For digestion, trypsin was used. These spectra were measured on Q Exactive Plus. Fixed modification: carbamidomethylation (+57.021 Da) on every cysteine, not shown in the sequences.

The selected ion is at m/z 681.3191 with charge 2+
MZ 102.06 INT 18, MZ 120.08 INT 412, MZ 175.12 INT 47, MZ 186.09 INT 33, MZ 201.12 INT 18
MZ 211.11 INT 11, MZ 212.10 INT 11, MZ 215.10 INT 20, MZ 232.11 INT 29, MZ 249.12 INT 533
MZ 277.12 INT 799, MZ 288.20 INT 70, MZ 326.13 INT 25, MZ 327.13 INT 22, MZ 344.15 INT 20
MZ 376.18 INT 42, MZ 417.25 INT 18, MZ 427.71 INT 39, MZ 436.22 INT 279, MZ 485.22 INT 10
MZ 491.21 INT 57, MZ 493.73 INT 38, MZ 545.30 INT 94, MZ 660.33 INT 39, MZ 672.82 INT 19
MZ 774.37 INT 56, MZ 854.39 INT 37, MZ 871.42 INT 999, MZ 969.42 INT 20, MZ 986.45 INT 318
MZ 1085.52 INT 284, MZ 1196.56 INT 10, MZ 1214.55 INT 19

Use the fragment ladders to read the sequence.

Charge 2+ and m/z 681.3191 put the neutral mass of the precursor at 1360.624 Da.

The y series is read from the C-terminus and starts from water plus a proton (19.018):
y1 175.12: +156.10 = R
y2 288.20: +113.08 = L/I
y3 417.25: +129.05 = E
y4 545.30: +128.05 = Q
y5 660.33: +115.03 = D
y6 774.37: +114.04 = N
y7 871.42: +97.05 = P
y8 986.45: +115.03 = D
y9 1085.52: +99.07 = V
y10 1214.55: +129.03 = E
Interval from the last y ion to the full peptide (MH+): 147.08 = F

From a start of one proton (1.007), the b ions read from the N-terminal end:
b2 277.12: +276.11 = a gap consistent with E + F
b3 376.18: +99.06 = V
b4 491.21: +115.03 = D

Calculated mass 1360.626 Da; matched peptide FEVDPNDQEIR. Telling L from I takes more than these masses.

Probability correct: 99%
Peak annotations: {"y7": 871.42, "b2": 277.12, "a2": 249.12, "F immonium": 120.08, "y8": 986.45, "y9": 1085.52, "y7²⁺": 436.22, "y4": 545.30, "y2": 288.20, "b4": 491.21, "y6": 774.37, "y1": 175.12, "b3": 376.18, "y5": 660.33, "y7-NH3²⁺": 427.71, "y8²⁺": 493.73, "y7-NH3": 854.39, "EVD-H2O internal": 326.13, "DPN internal": 327.13, "VD internal": 215.10, "EVD internal": 344.15, "y8-NH3": 969.42, "y10": 1214.55, "y3": 417.25, "E immonium": 102.06, "PN internal": 212.10, "y10-H2O": 1196.56, "y8-NH3²⁺": 485.22}